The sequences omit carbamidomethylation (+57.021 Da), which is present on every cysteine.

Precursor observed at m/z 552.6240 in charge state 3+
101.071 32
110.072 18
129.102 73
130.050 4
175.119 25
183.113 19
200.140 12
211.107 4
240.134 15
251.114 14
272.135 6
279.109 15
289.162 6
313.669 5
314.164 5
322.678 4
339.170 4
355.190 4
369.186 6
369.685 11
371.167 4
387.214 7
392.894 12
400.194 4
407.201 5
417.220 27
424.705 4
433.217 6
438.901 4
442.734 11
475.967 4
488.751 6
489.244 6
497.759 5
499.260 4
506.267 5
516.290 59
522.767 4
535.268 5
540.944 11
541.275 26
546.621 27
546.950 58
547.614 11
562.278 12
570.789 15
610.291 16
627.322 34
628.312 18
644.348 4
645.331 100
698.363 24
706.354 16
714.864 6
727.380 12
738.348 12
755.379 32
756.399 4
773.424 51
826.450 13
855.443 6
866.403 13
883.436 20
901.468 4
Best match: QVRENQQKEVQNR - 99%
PTMs: none
Chemical formula: C66H114N26O24
Calculated mass: 1654.8499 Da
Matched intensity: 69%
Protein's organism: Homo sapiens
Neutral mass: 1654.850 Da
Stretches of unproven order: Q1-V2, R3-N5
Peak labels:
- 101.071: a(1)
- 175.119: y(1)
- 200.140: a(2)
- 211.107: b(2)-NH3
- 272.135: y(2)-NH3
- 289.162: y(2)
- 314.164: b(5) 2+
- 369.186: b(6)-H2O 2+
- 369.685: b(6)-NH3 2+
- 371.167: int NQQ
- 387.214: y(6) 2+
- 400.194: y(3)-NH3
- 417.220: y(3)
- 433.217: b(7)-H2O 2+
- 442.734: y(7)-NH3 2+
- 497.759: b(8)-NH3 2+
- 499.260: y(4)-NH3
- 506.267: b(8) 2+
- 516.290: y(4)
- 546.621: prec-H2O 3+
- 546.950: prec-NH3 3+
- 562.278: b(9)-NH3 2+
- 570.789: b(9) 2+
- 610.291: b(5)-NH3
- 627.322: b(5)
- 628.312: y(5)-NH3
- 645.331: y(5)
- 706.354: y(11)-NH3 2+
- 714.864: y(11) 2+
- 727.380: a(6)
- 738.348: b(6)-NH3
- 755.379: b(6)
- 756.399: y(6)-NH3
- 773.424: y(6)
- 855.443: a(7)
- 866.403: b(7)-NH3
- 883.436: b(7)
- 901.468: y(7)

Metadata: The sample under study is from Homo sapiens. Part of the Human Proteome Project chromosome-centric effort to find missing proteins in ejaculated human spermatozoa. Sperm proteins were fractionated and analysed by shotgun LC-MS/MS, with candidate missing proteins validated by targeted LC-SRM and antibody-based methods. Sample details: material: ejaculated spermatozoa. Digestion enzyme: trypsin. Tandem mass spectra were obtained by HCD.